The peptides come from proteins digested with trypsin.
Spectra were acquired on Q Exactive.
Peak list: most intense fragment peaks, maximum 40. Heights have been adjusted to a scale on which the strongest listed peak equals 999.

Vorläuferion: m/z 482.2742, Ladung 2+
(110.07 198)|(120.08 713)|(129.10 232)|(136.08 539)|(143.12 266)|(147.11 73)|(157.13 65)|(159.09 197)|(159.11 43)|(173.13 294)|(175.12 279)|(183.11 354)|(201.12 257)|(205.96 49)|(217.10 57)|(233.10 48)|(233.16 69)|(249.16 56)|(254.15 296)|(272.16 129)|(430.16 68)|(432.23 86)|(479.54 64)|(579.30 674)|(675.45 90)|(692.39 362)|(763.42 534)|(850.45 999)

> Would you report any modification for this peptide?
No, none to report.

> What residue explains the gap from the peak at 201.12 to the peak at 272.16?
Here the gap is 71.04, a match for alanine (A) with its residue mass of 71.04.

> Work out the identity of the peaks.
175.12 [y1 +R] | 432.23 [y3 +WA] | 579.30 [y4 +F] | 692.39 [y5 +I] | 763.42 [y6 +A] | 850.45 [y7 +S] | 201.12 [b2 +IS] | 272.16 [b3 +A] | 183.11 [b2-18] | 254.15 [b3-18] | 173.13 [a2] | 120.08 [imm F] | 159.09 [imm W]

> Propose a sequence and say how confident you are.
#1 ISAIFWAR [secure, 99%]